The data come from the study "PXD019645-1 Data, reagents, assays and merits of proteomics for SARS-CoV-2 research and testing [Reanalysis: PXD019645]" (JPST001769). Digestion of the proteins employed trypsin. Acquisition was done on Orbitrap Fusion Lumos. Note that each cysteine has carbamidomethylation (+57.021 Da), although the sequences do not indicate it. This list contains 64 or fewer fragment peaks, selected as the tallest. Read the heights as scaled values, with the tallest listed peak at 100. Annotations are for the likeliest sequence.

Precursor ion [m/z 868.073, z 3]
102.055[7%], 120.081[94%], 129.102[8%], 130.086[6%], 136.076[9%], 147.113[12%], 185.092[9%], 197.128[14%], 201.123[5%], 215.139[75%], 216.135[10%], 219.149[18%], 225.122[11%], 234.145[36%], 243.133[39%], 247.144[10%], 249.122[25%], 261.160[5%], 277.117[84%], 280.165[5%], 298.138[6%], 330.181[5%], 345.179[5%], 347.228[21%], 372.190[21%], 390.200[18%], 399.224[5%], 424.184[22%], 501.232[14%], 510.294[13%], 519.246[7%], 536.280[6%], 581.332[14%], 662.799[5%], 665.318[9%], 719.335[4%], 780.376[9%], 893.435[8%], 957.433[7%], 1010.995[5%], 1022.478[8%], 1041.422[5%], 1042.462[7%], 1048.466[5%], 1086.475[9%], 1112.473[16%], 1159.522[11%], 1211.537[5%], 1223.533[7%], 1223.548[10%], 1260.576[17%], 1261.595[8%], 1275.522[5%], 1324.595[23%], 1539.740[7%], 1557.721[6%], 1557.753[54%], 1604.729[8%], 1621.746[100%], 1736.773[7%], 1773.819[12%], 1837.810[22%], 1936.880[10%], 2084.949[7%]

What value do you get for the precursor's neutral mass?
2601.197 Da, from (m/z − 1.00728) × 3.

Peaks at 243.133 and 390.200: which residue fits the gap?
The gap comes to 147.067. The residue that fits is phenylalanine (F), residue mass 147.068.

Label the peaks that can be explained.
147.113: y1+
234.145: y2+
347.228: y3+
510.294: y4+
581.332: y5+
957.433: y8+
1086.475: y9+
1223.533: y10+
1324.595: y11+
662.799: y11++
719.335: y12++
1621.746: y14+
1736.773: y15+
1837.810: y16+
1936.880: y17+
243.133: b2+
390.200: b3+
519.246: b4+
129.102: y1-H2O+
130.086: y1-NH3+
216.135: y2-H2O+
893.435: y8-CH4SO+
1022.478: y9-CH4SO+
1260.576: y11-CH4SO+
1557.753: y14-CH4SO+
1604.729: y14-NH3+
1773.819: y16-CH4SO+
225.122: b2-H2O+
372.190: b3-H2O+
501.232: b4-H2O+
102.055: a1+
215.139: a2+
185.092: int(PS)
201.123: int(VT)
219.149: int(FV-CO)
247.144: int(FV)
249.122: int(FE-CO)
261.160: int(LF)
277.117: int(FE)
399.224: int(PSIT)
424.184: int(FEF)
536.280: int(PSITH)
120.081: F immonium
136.076: Y immonium

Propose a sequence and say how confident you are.
ELFEFVTDPSITHENM[Oxidation]DAYLSK (0.99)